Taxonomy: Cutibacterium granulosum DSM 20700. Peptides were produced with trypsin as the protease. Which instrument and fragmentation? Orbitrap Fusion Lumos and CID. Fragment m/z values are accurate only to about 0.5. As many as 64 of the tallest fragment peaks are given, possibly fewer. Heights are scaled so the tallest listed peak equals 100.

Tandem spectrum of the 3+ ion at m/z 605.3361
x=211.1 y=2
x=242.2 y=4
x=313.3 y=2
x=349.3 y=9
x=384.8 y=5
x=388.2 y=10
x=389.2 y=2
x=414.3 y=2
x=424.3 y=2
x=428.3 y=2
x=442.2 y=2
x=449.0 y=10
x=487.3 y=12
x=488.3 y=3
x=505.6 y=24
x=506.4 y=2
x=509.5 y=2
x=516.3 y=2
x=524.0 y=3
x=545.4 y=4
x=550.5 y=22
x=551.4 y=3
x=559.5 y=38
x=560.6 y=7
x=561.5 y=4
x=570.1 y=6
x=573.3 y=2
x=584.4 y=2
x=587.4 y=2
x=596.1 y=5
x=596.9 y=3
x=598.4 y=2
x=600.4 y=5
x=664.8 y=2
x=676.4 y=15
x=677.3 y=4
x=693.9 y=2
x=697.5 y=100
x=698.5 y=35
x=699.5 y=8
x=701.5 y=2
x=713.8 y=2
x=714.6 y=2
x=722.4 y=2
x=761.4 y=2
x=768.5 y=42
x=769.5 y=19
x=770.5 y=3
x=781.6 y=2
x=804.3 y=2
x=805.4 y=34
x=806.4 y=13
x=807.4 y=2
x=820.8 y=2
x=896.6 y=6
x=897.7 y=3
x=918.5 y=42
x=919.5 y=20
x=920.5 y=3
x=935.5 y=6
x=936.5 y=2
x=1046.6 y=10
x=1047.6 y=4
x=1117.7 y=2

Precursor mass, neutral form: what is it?
1812.986 Da, which is the difference m/z − 1.00728 multiplied by 3.

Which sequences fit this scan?
RQEFDEIKAPLVGGVR [firm, 99%]

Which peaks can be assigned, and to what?
313.3: y3-H2O, 349.3: y7^2, 384.8: y8^2, 388.2: y4, 389.2: y4 M+1, 414.3: b3, 449.0: y9^2, 487.3: y5, 488.3: y5 M+1, 505.6: y10^2, 524.0: b8^2, 550.5: b9-H2O^2, 559.5: b9^2, 570.1: y11^2, 600.4: y6, 676.4: b5, 677.3: b5 M+1, 697.5: y7, 698.5: y7 M+1, 768.5: y8, 769.5: y8 M+1, 805.4: b6, 806.4: b6 M+1, 896.6: y9, 897.7: y9 M+1, 918.5: b7, 919.5: b7 M+1, 1046.6: b8, 1047.6: b8 M+1, 1117.7: b9

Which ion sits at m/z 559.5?
m/z 559.5 represents b9^2, namely the first 9 residues (RQEFDEIKA), charge 2+.

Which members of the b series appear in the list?
b3, b5, b6, b7, b8 and b9.

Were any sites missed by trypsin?
2, C-terminal to R1 and K8.